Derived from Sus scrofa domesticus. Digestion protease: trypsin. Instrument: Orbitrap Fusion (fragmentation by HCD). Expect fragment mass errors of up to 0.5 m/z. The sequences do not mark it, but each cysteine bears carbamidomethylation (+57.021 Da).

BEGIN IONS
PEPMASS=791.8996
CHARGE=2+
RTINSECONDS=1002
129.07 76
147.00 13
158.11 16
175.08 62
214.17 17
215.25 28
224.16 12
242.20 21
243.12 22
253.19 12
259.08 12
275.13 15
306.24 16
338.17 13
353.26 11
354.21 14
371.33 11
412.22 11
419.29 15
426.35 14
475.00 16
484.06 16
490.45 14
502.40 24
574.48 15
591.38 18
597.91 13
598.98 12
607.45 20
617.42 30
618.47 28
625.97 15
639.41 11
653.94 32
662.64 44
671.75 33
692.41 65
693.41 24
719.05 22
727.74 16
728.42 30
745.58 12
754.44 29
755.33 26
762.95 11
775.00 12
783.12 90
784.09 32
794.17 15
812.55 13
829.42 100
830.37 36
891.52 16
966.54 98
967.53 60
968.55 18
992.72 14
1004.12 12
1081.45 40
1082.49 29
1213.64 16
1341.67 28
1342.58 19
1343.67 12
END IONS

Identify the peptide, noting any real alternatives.
#1 KLEMDHHTTALMR: 0.99

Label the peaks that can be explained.
829.42 y7, 966.54 y8, 783.12 prec-18^2, 692.41 y6, 175.08 y1, 967.53 y8 M+1, 1081.45 y9, 830.37 y7 M+1, 671.75 y11^2, 617.42 b5, 754.44 b6, 1082.49 y9 M+1, 1341.67 y11, 502.40 b4, 693.41 y6 M+1, 242.20 b2, 1342.58 y11 M+1, 591.38 y5, 214.17 a2, 158.11 y1-17, 484.06 y8^2 or b4-18, 891.52 b7, 306.24 y2, 419.29 y3, 354.21 b3-17, 490.45 y4, 224.16 b2-18, 353.26 b3-18, 371.33 b3

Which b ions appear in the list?
b2, b3, b4, b5, b6 and b7.